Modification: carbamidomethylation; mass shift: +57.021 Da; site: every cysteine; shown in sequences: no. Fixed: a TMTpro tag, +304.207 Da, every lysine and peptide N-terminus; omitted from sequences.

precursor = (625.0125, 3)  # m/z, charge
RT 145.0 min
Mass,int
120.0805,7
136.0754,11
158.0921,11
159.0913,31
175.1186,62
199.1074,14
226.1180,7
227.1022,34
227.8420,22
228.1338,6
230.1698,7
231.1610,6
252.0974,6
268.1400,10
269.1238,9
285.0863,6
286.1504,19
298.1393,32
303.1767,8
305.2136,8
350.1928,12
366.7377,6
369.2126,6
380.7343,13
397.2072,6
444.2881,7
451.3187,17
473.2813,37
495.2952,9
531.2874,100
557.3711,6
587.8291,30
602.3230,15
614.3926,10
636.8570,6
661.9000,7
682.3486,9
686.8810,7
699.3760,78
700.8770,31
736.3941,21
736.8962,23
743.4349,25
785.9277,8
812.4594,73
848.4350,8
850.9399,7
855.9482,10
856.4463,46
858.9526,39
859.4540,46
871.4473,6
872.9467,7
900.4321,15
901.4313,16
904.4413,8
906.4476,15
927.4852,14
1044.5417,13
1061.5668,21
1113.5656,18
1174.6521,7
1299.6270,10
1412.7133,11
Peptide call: RLGEWDLPEAVQR, very high
Share of listed intensity explained: 69% | Bonds covered: 11 of 12 | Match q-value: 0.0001 | Source protein: Threonine--tRNA ligase, mitochondrial (TARS2, Q9BW92) | Residues: 690-702 | Precursor neutral mass: 1872.016 Da | Order not shown by the fragments: G3-E4
Annotation: y1-NH3 158.09; Imm-W 159.09; y1 175.12; int(PE-CO) 199.11; int(PE) 227.10; int(VQ) 228.13; b1²⁺ 231.16; y2-NH3 286.15; int(PEA) 298.14; y2 303.18; tag ion 305.21; y6²⁺ 350.19; b4²⁺ 380.73; int(PEAV) 397.21; y4 473.28; b6²⁺ 531.29; b2-NH3 557.37; b7²⁺ 587.83; y5 602.32; b3-NH3 614.39; y6-NH3 682.35; y6 699.38; b9²⁺ 700.88; b10²⁺ 736.39; b10²⁺ isotope 736.90; b4-NH3 743.43; b11²⁺ 785.93; y7 812.46; y8 927.49; b6-NH3 1044.54; b6 1061.57; y9 1113.57; b7 1174.65; y11 1299.63; y12 1412.71

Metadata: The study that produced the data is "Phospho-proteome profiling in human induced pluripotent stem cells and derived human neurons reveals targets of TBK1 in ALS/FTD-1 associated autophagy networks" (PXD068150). This sample is of Homo sapiens origin. Recorded for this sample: method: TMTpro 18-plex, Orbitrap HCD MS2. Proteins were cut into peptides with trypsin. Acquired with HCD fragmentation.